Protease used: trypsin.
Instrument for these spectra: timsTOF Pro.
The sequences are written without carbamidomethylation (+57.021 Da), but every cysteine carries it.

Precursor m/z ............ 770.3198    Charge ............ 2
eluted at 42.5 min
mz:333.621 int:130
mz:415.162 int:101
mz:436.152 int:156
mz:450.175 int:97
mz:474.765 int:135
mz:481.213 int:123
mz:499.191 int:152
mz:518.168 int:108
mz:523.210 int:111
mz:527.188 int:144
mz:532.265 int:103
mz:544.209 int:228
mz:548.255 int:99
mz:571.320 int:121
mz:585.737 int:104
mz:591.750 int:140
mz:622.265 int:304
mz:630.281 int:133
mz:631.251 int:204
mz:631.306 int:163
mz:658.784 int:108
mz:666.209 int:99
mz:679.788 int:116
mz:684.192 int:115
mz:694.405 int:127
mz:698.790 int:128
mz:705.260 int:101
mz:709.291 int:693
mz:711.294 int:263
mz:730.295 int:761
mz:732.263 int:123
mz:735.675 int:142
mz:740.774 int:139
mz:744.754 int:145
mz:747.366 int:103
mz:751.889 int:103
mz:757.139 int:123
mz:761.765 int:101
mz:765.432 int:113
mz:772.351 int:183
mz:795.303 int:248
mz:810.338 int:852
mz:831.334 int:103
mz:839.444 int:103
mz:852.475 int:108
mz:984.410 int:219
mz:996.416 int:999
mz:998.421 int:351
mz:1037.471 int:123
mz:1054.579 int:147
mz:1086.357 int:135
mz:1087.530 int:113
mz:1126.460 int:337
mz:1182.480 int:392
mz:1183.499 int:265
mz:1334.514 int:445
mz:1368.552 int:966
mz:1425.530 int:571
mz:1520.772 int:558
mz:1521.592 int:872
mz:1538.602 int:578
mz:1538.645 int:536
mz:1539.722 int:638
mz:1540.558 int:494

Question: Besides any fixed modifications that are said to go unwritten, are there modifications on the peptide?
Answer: None.

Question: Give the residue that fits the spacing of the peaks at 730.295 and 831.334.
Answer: The residue mass of threonine (T) is 101.048, which matches the gap of 101.039.

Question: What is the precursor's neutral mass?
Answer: 1538.625 Da, i.e. (m/z − 1.00728) × 2.

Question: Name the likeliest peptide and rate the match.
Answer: GNWGEWTSTCEGR
How sure: 99%

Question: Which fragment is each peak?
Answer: y(5)+ 622.265; y(6)+ 709.291; y(7)+ 810.338; y(8)+ 996.416; y(10)+ 1182.480; y(10)++ 591.750; y(11)+ 1368.552; b(5)+ 544.209; b(6)+ 730.295; b(7)+ 831.334; b(5)-NH3+ 527.188

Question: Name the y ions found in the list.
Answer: y5, y6, y7, y8, y10 and y11.

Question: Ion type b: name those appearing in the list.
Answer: b5, b6 and b7.

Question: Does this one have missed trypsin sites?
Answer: No.

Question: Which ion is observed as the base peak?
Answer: m/z 996.416 is assigned as y(8)+, that is, the last 8 residues (WTSTCEGR), charge 1+.